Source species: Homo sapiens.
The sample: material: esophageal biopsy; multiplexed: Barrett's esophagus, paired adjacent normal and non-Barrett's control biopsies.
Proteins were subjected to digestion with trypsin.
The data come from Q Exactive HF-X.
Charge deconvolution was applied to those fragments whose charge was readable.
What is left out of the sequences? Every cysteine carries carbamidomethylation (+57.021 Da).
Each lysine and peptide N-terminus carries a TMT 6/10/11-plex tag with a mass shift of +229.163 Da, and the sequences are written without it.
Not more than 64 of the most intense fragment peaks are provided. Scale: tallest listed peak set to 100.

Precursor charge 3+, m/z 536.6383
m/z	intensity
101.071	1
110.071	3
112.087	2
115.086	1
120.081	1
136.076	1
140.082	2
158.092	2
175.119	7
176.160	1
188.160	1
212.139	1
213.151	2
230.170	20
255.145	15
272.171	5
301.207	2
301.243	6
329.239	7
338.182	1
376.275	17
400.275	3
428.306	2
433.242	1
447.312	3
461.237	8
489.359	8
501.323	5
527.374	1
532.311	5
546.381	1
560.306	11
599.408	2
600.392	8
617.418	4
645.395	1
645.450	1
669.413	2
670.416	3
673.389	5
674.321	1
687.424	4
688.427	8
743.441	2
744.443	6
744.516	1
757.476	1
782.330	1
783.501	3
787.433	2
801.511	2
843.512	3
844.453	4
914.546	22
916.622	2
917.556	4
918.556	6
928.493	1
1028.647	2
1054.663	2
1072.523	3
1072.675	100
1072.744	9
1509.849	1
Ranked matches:
1. ACVINGM[Oxidation]QLK 99%
PTMs: oxidation on M7 | Molecular formula: C63[13C]8H124N16[15N]2O19S2 | Cleavages seen: 9 of 9 | Protein: Potassium-transporting ATPase alpha chain 1 (ATP4A, P20648) | Stretches of unproven order: none
Marked peaks:
101.071	Imm-Q
230.170	intact tag
301.207	b1
376.275	y1
433.242	a2
461.237	b2
489.359	y2
532.311	a3
560.306	b3
599.408	y3-H2O
600.392	y3-NH3
617.418	y3
645.395	a4
673.389	b4
757.476	y5-CH4SO
787.433	b5
844.453	b6